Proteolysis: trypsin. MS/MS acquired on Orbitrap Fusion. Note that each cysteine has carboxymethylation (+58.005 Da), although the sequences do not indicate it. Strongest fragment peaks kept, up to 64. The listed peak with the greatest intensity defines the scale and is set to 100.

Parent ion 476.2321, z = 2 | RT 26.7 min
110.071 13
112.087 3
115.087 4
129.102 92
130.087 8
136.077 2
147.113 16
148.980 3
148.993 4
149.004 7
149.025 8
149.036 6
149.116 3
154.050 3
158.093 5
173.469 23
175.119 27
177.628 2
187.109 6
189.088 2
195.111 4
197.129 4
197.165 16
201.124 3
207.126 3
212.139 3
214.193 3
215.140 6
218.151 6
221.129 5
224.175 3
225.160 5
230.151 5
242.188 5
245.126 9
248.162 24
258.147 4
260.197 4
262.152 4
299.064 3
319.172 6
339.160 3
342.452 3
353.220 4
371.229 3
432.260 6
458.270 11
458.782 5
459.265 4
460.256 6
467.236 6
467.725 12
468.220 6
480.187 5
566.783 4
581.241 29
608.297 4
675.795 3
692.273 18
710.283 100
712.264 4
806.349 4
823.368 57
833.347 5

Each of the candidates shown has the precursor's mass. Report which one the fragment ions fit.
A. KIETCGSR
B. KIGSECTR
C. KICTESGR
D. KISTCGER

Answer: A
Ion matches (b and y): 9 for A, 5 for B, 5 for C and 4 for D.

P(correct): 0.99
Ions assigned:
710.283: y(6)
823.368: y(7)
581.241: y(5)
175.119: y(1)
692.273: y(6)-H2O
467.725: precursor-NH3++
245.126: y(2)-NH3
319.172: y(3)
158.093: y(1)-NH3
242.188: b(2)
480.187: y(4)
225.160: b(2)-NH3
353.220: b(3)-H2O
806.349: y(7)-NH3
262.152: y(2)
112.087: R-NH3 immonium
214.193: a(2)
224.175: b(2)-H2O
371.229: b(3)